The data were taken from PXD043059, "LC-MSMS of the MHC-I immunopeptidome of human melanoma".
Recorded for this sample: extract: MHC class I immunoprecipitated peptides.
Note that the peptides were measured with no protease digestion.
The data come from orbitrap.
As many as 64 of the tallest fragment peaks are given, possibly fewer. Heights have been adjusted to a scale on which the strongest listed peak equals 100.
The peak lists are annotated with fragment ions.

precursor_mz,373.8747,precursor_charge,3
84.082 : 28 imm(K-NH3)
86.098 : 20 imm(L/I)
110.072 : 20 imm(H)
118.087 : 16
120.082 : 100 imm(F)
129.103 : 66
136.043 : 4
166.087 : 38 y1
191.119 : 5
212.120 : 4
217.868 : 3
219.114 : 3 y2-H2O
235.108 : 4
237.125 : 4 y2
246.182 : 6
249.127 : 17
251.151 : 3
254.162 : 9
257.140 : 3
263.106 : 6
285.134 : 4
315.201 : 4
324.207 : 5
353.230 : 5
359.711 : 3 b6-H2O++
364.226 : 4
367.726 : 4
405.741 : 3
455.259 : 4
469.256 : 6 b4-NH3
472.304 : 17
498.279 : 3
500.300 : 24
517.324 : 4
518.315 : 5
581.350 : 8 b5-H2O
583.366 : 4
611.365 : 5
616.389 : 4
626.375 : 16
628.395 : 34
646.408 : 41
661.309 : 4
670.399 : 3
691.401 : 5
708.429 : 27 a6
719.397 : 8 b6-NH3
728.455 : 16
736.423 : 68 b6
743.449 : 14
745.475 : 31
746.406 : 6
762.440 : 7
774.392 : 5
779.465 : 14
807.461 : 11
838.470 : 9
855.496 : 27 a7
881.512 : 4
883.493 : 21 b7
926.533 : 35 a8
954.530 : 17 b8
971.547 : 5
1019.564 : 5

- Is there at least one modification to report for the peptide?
  No modification to report.

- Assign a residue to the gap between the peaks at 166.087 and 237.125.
  The gap is 71.038, which matches alanine (A), residue mass 71.037.

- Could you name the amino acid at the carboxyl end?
  The residue is phenylalanine (F).

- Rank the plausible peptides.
  RSNKLHFAF
Reliability: almost certain

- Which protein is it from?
  Calcineurin B homologous protein 1 (CHP1, Q99653), residues 111 to 119.

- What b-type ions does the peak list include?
  b6, b7 and b8.